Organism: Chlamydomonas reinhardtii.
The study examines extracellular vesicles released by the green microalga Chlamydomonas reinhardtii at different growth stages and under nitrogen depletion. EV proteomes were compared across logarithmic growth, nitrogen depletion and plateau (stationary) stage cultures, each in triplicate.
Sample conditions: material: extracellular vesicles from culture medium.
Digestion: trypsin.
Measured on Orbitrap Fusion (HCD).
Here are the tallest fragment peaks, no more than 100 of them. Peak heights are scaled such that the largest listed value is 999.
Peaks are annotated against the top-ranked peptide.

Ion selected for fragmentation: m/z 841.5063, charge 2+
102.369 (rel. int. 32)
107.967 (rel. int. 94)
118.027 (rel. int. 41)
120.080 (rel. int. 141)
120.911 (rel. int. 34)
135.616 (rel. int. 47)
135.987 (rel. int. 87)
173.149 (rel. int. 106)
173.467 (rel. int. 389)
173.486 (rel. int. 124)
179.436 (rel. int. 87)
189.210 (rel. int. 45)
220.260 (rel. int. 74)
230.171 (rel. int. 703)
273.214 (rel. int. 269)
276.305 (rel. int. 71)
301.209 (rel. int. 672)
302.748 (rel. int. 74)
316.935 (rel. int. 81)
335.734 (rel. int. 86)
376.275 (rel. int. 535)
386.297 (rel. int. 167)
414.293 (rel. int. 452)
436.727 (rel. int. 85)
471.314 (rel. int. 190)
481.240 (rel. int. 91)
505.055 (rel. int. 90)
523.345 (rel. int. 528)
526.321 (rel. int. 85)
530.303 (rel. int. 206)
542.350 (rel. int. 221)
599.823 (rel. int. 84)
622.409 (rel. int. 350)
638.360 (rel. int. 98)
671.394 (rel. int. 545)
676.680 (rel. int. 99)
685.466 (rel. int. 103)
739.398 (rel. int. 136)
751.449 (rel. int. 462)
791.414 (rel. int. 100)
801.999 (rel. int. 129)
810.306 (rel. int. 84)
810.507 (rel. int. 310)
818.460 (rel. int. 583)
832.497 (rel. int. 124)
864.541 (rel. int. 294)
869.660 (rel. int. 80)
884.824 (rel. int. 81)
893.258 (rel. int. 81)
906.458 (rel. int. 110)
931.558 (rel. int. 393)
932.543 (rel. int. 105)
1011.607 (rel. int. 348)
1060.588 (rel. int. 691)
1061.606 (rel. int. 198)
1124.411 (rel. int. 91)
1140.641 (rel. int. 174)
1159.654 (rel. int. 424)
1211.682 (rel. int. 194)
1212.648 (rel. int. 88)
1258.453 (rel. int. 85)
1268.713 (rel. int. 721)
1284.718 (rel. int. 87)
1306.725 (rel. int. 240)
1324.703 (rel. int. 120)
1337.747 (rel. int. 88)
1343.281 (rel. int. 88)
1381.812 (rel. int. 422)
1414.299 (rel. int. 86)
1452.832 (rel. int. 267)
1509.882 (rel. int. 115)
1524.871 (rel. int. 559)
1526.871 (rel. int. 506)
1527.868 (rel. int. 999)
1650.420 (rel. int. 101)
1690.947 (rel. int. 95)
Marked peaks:
376.275: y1+
523.345: y2+
622.409: y3+
751.449: y4+
864.541: y5+
1011.607: y6+
1140.641: y7+
1211.682: y8+
1268.713: y9+
1381.812: y10+
301.209: b1+
414.293: b2+
471.314: b3+
542.350: b4+
671.394: b5+
818.460: b6+
931.558: b7+
1060.588: b8+
1159.654: b9+
1306.725: b10+
273.214: a1+
386.297: a2+
832.497: parent-H2O++
120.080: imm F
230.171: cleaved tag
Call: [TMT6plex]-AIGAEFIEVFK[TMT6plex]
Chance of being right: 90%
Other contenders: nothing close
PTMs: a TMT 6/10/11-plex tag on the N-terminus and a TMT 6/10/11-plex tag on K11
Theoretical neutral mass: 1680.9856 Da
Error: +7.4 ppm
Bond coverage: 10 of 10
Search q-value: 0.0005
Measured neutral mass: 1680.998 Da
Order taken from the database: none